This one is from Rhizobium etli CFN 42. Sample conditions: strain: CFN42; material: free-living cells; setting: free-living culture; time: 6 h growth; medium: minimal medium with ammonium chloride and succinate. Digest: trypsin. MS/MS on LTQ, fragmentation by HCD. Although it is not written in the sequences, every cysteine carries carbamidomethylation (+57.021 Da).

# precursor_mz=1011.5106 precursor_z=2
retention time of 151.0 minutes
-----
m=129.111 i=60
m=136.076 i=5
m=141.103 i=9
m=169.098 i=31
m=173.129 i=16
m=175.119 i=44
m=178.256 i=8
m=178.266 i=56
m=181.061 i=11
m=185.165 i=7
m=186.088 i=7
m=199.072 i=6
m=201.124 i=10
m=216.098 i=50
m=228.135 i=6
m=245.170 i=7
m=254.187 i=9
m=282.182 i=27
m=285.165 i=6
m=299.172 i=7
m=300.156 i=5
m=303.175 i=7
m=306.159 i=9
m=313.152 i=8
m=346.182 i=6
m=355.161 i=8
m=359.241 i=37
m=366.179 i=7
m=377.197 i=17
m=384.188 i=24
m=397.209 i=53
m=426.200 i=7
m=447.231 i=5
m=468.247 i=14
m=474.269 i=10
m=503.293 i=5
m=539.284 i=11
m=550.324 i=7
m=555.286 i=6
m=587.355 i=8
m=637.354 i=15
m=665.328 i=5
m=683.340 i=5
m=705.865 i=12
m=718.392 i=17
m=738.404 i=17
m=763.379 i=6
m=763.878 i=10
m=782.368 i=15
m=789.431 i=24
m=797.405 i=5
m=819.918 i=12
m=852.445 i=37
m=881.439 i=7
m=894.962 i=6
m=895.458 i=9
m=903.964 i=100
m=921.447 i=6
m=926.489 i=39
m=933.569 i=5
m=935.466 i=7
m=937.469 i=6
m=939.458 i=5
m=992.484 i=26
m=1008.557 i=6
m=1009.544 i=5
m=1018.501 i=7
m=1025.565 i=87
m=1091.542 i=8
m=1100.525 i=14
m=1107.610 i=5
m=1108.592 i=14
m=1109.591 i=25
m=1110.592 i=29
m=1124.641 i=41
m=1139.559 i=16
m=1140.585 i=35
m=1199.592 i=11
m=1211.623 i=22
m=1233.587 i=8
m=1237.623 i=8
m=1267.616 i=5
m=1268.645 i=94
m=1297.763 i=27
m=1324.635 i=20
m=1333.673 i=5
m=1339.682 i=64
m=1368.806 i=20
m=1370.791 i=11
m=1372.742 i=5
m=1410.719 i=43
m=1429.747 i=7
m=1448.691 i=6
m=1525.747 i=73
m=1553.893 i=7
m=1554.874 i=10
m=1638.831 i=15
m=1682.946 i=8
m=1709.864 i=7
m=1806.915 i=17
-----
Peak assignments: 175.119 -> y1 +R | 359.241 -> y3 +AI | 474.269 -> y4 +D | 587.355 -> y5 +I | 718.392 -> y6 +M | 789.431 -> y7 +A | 926.489 -> y8 +H | 1025.565 -> y9 +V | 1140.585 -> y10 +D | 1211.623 -> y11 +A | 1268.645 -> y12 +G | 1339.682 -> y13 +A | 1410.719 -> y14 +A | 705.865 -> y14(2+) | 1525.747 -> y15 +D | 763.379 -> y15(2+) | 1638.831 -> y16 +I | 819.918 -> y16(2+) | 1709.864 -> y17 +A | 1806.915 -> y18 +P | 903.964 -> y18(2+) | 216.098 -> b2 +SQ | 313.152 -> b3 +P | 384.188 -> b4 +A | 683.340 -> b7 +IDA | 1233.587 -> b13 | 894.962 -> y18-H2O(2+) | 895.458 -> y18-NH3(2+) | 199.072 -> b2-NH3 | 366.179 -> b4-H2O | 665.328 -> b7-H2O | 141.103 -> int. PA-CO | 169.098 -> int. PA | 282.182 -> int. PAI | 300.156 -> int. AID | 397.209 -> int. PAID | 468.247 -> int. PAIDA | 539.284 -> int. PAIDAA | 763.878 -> y15(2+) iso1
Possible identities:
1) SQPAIDAAGADVHAMIDAIR | 99%
Precursor mass error: +3.3 ppm; Matched intensity: 58%; Bond coverage: 17 of 19; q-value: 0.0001; Order not shown by the fragments: S1-Q2, A18-I19